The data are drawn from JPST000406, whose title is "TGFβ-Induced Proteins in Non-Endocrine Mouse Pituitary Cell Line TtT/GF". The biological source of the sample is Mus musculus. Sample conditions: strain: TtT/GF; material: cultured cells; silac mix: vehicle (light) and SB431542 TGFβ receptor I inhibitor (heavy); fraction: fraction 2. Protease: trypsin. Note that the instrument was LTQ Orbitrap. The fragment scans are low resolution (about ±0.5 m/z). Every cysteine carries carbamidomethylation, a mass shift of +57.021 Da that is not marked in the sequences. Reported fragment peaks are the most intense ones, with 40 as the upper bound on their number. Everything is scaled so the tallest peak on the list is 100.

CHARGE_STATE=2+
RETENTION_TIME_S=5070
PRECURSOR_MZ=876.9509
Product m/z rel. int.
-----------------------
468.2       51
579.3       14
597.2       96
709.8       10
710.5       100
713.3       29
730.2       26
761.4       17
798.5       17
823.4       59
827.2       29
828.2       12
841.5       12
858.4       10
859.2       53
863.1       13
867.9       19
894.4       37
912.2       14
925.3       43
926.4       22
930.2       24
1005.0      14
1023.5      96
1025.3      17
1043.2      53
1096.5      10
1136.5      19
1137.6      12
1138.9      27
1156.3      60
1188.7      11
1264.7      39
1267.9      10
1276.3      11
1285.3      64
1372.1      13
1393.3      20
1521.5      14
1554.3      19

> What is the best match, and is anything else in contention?
1. ACQEQIEALLESSLR[Label:13C(6)], 99%

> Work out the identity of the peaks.
ion	m/z
y4	468.2
y5	597.2
y6	710.5
y7	823.4
y8	894.4
y9	1023.5
y10	1136.5
y11	1264.7
y13	1521.5
y13^2	761.4
y14^2	841.5
b6	730.2
b7	859.2
b8	930.2
b9	1043.2
b10	1156.3
b11	1285.3
y5-18	579.3
b6-17	713.3
b8-18	912.2
b9-18	1025.3
parent-18^2	867.9
y10 M+1	1137.6